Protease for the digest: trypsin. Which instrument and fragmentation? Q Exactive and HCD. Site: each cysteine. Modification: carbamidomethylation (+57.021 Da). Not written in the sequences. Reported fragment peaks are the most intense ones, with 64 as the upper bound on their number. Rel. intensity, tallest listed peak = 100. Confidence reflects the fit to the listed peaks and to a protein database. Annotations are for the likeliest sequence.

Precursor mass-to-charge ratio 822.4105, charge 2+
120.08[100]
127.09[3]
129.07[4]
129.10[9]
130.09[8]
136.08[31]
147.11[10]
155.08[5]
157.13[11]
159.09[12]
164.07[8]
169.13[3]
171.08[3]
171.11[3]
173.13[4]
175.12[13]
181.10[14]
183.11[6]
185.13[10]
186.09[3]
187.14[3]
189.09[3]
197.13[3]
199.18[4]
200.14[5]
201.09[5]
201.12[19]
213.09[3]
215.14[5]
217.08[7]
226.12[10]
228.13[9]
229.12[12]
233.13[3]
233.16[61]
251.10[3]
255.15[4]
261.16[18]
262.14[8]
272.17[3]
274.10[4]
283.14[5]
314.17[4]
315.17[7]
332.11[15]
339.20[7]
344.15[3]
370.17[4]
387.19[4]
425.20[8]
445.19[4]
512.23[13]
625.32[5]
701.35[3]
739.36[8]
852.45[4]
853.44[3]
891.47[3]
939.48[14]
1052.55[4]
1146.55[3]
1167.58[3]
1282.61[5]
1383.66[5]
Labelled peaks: imm. F (120.08), a2 (233.16), imm. Y (136.08), LS internal (201.12), b2 (261.16), TDD internal (332.11), y8 (939.48), y4 (512.23), DL internal (229.12), y1 (147.11), y1-H2O (129.10), LN internal (228.13), y2 (262.14), y3 (425.20), y6 (739.36), y1-NH3 (130.09), TD internal (217.08), SLN internal (315.17), LS-H2O internal (183.11), LT internal (215.14), y5 (625.32), LN-CO internal (200.14), y12 (1383.66), y11 (1282.61), y9 (1052.55), y7 (852.45), LTDD internal (445.19), LS-CO internal (173.13), SY internal (251.10), LT-H2O internal (197.13), y10 (1167.58), TD-CO internal (189.09), LT-CO internal (187.14), DDL internal (344.15)
Interpretation: FLTDDLSLNLSYDK (99%)
Modifications: none
Backbone bonds with an ion: 12 of 13
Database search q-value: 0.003
Specificity: one end was not made by the enzyme
Residues whose order the peaks leave open: F1-L2